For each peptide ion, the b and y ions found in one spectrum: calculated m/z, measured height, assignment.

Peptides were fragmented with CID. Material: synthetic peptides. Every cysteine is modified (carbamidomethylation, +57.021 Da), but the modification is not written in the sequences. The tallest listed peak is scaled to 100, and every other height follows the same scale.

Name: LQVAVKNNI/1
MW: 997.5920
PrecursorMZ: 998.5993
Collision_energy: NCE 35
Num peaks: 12
341.218 13 b3
360.188 7 y3
412.255 27 b4
488.283 100 y4
511.324 66 b5
587.351 58 y5
639.419 16 b6
658.388 47 y6
753.462 73 b7
757.457 50 y7
867.505 80 b8
885.515 14 y8

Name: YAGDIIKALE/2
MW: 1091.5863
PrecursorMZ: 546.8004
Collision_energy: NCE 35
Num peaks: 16
235.108 36 b2
261.145 11 y2
292.129 3 b3
407.156 24 b4
416.732 5 b8(2+)
460.277 1 y4
465.269 3 y9(2+)
520.240 32 b5
573.361 25 y5
633.324 1 b6
686.445 24 y6
761.419 1 b7
801.472 6 y7
832.456 48 b8
858.493 100 y8
929.530 11 y9

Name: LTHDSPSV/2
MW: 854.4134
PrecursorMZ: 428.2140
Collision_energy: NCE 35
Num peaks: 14
205.118 16 y2
215.139 3 b2
302.171 32 y3
326.158 13 b6(2+)
352.198 13 b3
369.674 63 b7(2+)
389.203 12 y4
467.225 14 b4
504.230 3 y5
554.257 36 b5
641.289 7 y6
651.310 19 b6
738.342 100 b7
742.337 2 y7

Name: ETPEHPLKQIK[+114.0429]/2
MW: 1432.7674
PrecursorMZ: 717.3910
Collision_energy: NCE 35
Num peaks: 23
261.156 27 y1
346.156 2 b6(2+)
372.242 1 y5(2+)
374.240 10 y2
457.193 1 b4
489.298 23 y7(2+)
502.298 4 y3
530.775 3 b9(2+)
587.317 5 b10(2+)
594.252 25 b5
602.346 100 y9(2+)
630.393 14 y4
652.870 31 y10(2+)
691.305 5 b6
743.477 3 y5
804.389 4 b7
840.530 56 y6
932.484 5 b8
977.589 11 y7
1060.542 4 b9
1106.632 1 y8
1173.626 23 b10
1203.684 3 y9

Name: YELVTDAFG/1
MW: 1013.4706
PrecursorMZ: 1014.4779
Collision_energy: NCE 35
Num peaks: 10
293.113 1 b2
406.197 9 b3
505.266 6 b4
510.219 5 y5
606.313 4 b5
609.288 3 y6
721.340 11 b6
722.372 4 y7
792.377 47 b7
939.446 100 b8

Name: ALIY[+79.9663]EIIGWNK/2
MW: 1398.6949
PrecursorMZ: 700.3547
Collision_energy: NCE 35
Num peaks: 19
261.156 17 y2
298.213 2 b3
430.237 1 y7(2+)
447.235 10 y3
504.257 100 y4
541.242 7 b4
608.294 55 y9(2+)
617.341 23 y5
664.836 3 y10(2+)
670.285 10 b5
730.425 5 y6
783.369 37 b6
859.467 8 y7
896.453 82 b7
953.474 12 b8
1102.497 23 y8
1139.554 51 b9
1215.581 11 y9
1253.597 9 b10

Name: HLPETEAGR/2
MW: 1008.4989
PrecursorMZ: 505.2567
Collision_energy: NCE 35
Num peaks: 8
251.150 42 b2
303.178 2 y3
380.185 2 y7(2+)
436.727 9 y8(2+)
533.268 2 y5
707.336 2 b6
759.363 100 y7
872.447 5 y8

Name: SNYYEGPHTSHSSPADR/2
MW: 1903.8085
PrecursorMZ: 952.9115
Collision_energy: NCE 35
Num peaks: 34
290.146 2 y2
361.183 1 y3
365.146 11 b3
458.236 24 y4
528.209 1 b4
545.268 24 y5
547.752 1 y10(2+)
596.279 6 y11(2+)
624.789 31 y12(2+)
632.300 41 y6
657.251 6 b5
680.781 10 b12(2+)
689.311 10 y13(2+)
714.273 5 b6
724.297 1 b13(2+)
769.359 45 y7
770.842 26 y14(2+)
811.326 2 b7
852.374 35 y15(2+)
856.391 65 y8
909.396 9 y16(2+)
957.438 11 y9
1049.432 29 b9
1094.497 10 y10
1136.464 14 b10
1191.550 44 y11
1248.572 100 y12
1273.523 24 b11
1360.555 21 b12
1377.614 27 y13
1447.587 16 b13
1540.677 5 y14
1615.677 2 b15
1730.704 35 b16

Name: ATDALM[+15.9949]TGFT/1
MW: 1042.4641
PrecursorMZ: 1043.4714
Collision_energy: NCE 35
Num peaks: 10
425.203 4 y4
472.240 5 b5
572.238 20 y5
619.276 32 b6
685.323 11 y6
720.323 21 b7
756.360 4 y7
777.345 18 b8
871.387 4 y8
924.413 100 b9

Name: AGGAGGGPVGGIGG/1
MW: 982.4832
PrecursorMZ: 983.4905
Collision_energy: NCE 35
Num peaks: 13
525.242 4 b8
556.309 18 y7
613.330 13 y8
624.310 25 b9
670.352 5 y9
681.331 8 b10
727.373 18 y10
738.353 9 b11
798.410 5 y11
851.437 100 b12
855.432 16 y12
908.458 21 b13
912.453 8 y13

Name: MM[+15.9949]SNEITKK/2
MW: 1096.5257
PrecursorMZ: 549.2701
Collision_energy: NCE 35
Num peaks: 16
275.208 8 y2
279.083 15 b2
366.115 4 b3
376.255 19 y3
410.232 12 y7(2+)
476.217 8 b8(2+)
483.750 31 y8(2+)
489.340 15 y4
609.201 8 b5
618.382 8 y5
722.285 12 b6
732.425 23 y6
819.457 100 y7
823.332 8 b7
951.427 15 b8
966.492 8 y8

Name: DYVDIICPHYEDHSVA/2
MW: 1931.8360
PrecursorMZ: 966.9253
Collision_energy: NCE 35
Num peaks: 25
279.098 3 b2
378.166 10 b3
413.214 4 y4
479.207 4 y8(2+)
493.193 27 b4
527.733 3 y9(2+)
528.241 4 y5
557.255 2 b9(2+)
606.277 41 b5
607.748 17 y10(2+)
657.284 8 y6
664.290 3 y11(2+)
703.308 2 b11(2+)
719.361 31 b6
720.832 17 y12(2+)
760.822 3 b12(2+)
778.346 31 y13(2+)
820.347 15 y7
827.880 20 y14(2+)
829.351 16 b13(2+)
872.867 63 b14(2+)
879.392 28 b7
909.412 44 y15(2+)
922.401 100 b15(2+)
957.406 35 y8